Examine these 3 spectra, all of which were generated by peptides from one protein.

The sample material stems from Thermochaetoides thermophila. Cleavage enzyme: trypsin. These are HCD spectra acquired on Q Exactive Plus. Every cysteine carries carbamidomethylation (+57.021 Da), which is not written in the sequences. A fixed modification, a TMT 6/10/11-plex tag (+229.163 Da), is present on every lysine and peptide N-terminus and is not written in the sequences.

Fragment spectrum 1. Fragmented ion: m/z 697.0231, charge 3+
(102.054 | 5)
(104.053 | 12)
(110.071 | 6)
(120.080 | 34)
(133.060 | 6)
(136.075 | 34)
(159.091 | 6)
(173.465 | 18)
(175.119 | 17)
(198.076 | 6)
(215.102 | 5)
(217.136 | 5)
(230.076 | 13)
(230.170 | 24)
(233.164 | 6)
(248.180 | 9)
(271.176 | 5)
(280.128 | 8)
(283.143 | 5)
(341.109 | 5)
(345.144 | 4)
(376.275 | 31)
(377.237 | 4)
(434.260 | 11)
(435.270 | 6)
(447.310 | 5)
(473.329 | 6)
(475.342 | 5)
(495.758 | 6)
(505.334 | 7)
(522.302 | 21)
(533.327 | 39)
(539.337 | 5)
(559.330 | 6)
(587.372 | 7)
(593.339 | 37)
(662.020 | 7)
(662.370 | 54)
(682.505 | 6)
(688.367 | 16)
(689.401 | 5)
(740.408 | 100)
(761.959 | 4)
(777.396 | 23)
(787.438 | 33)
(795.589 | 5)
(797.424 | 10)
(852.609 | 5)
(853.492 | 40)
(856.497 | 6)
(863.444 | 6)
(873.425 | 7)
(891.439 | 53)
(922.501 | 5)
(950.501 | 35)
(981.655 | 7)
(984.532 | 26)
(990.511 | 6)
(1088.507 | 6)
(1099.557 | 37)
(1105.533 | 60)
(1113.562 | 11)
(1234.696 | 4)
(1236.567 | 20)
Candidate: FGVEN(deam)NVDMIFASFIR (firm)
Assignments: y1+ at 175.119, y3+ at 435.270, y4+ at 522.302, y5+ at 593.339, y6+ at 740.408, y7+ at 853.492, y8+ at 984.532, y9+ at 1099.557, b1+ at 377.237, b2+ at 434.260, b3+ at 533.327, b4+ at 662.370, b5+ at 777.396, b6+ at 891.439, b7+ at 990.511, b8+ at 1105.533, b9+ at 1236.567, y2-NH3+ at 271.176, b6-H2O+ at 873.425, b8-NH3+ at 1088.507, a3+ at 505.334, a6+ at 863.444, VD internal at 215.102, N(deam)N internal at 230.076, Imm-E at 102.054, Imm-M at 104.053, Imm-F at 120.080, whole tag at 230.170

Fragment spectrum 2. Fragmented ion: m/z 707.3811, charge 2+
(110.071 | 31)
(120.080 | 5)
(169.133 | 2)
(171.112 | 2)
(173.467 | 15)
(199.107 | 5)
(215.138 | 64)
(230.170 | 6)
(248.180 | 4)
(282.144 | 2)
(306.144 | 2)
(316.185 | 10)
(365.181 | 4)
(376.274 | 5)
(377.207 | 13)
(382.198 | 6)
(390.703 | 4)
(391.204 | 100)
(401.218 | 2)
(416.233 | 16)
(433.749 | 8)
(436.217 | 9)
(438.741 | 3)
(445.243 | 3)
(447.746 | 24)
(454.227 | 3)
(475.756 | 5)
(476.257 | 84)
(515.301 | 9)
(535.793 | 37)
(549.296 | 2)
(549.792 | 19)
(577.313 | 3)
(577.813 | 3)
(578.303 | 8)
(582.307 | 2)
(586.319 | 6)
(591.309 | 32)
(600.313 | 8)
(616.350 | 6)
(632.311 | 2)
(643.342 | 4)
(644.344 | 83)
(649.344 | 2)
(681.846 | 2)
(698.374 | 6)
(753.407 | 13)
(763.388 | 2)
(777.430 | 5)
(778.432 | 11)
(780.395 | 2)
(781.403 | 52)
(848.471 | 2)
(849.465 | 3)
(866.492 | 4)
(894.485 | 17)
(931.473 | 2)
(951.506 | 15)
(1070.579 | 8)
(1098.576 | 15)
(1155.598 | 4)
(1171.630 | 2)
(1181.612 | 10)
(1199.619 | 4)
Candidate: ADVEHLGFTPV (firm)
Assignments: y2+ at 215.138, y3+ at 316.185, b2+ at 416.233, b3+ at 515.301, b4+ at 644.344, b5+ at 781.403, b5++ at 391.204, b6+ at 894.485, b6++ at 447.746, b7+ at 951.506, b7++ at 476.257, b8+ at 1098.576, b8++ at 549.792, b9+ at 1199.619, b9++ at 600.313, y4-H2O+ at 445.243, b5-H2O+ at 763.388, b5-H2O++ at 382.198, b6-H2O++ at 438.741, b9-H2O+ at 1181.612, b9-H2O++ at 591.309, a4+ at 616.350, a5+ at 753.407, a6+ at 866.492, a8+ at 1070.579, a9+ at 1171.630, prec-H2O++ at 698.374, LG internal at 171.112, TP internal at 199.107, GFT internal at 306.144, Imm-H at 110.071, Imm-F at 120.080, whole tag at 230.170

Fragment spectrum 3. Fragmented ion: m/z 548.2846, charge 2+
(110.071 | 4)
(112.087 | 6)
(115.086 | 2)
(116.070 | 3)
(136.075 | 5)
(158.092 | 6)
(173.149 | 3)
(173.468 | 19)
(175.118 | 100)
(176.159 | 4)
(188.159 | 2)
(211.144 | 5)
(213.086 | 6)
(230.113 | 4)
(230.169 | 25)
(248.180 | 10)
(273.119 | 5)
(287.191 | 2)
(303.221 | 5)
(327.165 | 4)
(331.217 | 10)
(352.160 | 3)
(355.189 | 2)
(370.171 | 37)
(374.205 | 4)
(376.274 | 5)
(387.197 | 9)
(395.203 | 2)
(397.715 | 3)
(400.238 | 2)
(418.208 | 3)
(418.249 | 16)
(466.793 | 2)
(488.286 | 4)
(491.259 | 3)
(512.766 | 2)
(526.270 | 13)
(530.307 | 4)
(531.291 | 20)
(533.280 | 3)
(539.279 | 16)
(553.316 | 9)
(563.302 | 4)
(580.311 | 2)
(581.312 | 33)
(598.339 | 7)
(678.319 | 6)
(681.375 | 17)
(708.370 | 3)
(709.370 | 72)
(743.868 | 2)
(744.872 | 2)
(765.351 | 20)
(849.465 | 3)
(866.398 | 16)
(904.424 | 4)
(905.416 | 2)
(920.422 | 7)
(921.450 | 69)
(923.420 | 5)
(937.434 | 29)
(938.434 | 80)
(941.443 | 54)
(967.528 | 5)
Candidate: TSYQPDR (good)
Assignments: y1+ at 175.118, y3+ at 387.197, y5+ at 678.319, y6+ at 765.351, b1+ at 331.217, b2+ at 418.249, b3+ at 581.312, b4+ at 709.370, b6+ at 921.450, y1-NH3+ at 158.092, y2-NH3+ at 273.119, y3-NH3+ at 370.171, b2-H2O+ at 400.238, b3-H2O+ at 563.302, b6-NH3+ at 904.424, a1+ at 303.221, a3+ at 553.316, a4+ at 681.375, prec-H2O++ at 539.279, PD internal at 213.086, Imm-R-NH3 at 112.087, Imm-Y at 136.075, whole tag at 230.169

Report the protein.
Pyruvate kinase (CTHT_0017880, G0S2N6, Chaetomium thermophilum).

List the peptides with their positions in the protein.
TSYQPDR (23-29), FGVENNVDMIFASFIR (214-229), ADVEHLGFTPV (517-527).

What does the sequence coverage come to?
The peptides cover 34 of the 528 residues, i.e. 6%.